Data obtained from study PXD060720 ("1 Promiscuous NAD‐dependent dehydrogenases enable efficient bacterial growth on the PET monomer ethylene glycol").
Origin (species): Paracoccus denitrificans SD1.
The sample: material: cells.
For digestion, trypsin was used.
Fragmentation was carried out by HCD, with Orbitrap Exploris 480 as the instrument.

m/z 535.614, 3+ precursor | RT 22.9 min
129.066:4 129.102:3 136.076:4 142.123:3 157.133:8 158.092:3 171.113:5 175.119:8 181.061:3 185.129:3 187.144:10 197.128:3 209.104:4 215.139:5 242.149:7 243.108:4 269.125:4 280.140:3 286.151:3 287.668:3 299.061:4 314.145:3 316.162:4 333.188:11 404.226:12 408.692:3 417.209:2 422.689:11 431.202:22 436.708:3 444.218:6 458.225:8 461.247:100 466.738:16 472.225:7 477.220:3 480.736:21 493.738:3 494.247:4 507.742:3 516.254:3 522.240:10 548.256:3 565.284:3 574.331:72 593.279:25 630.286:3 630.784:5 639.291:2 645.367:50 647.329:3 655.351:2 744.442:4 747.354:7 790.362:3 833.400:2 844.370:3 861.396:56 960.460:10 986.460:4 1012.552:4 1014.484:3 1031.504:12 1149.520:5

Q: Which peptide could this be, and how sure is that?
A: AGNAAHAPGNVALGAGTR (confidence 0.99)

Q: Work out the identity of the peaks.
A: 129.066 (b2), 157.133 (internal-AL-CO), 158.092 (y1-NH3), 171.113 (internal-VA), 175.119 (y1), 185.129 (internal-AL), 209.104 (internal-AH), 242.149 (internal-ALG), 243.108 (b3), 269.125 (internal-PGN), 280.140 (internal-AAH), 286.151 (a4), 287.668 (y6²⁺), 314.145 (b4), 316.162 (y3-NH3), 333.188 (y3), 404.226 (y4), 422.689 (b10-NH3²⁺), 431.202 (b10²⁺), 444.218 (y5-NH3), 461.247 (y5), 472.225 (b11-NH3²⁺), 480.736 (b11²⁺), 494.247 (a6), 507.742 (b12-NH3²⁺), 516.254 (b12²⁺), 522.240 (b6), 565.284 (a7), 574.331 (y6), 593.279 (b7), 645.367 (y7), 744.442 (y8), 747.354 (b9), 833.400 (a10), 844.370 (b10-NH3), 861.396 (b10), 960.460 (b11), 1012.552 (y11), 1014.484 (b12-NH3), 1031.504 (b12)

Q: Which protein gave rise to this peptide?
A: Pyrrolo-quinoline quinone (Pden_2426, A1B4R9), residues 70 to 87.

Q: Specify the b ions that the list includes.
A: b2, b3, b4, b6, b7, b9, b10, b11 and b12.

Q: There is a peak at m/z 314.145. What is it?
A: Peak m/z 314.145 -> b4: the first 4 residues (AGNA), charge 1+.

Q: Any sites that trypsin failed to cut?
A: No missed sites.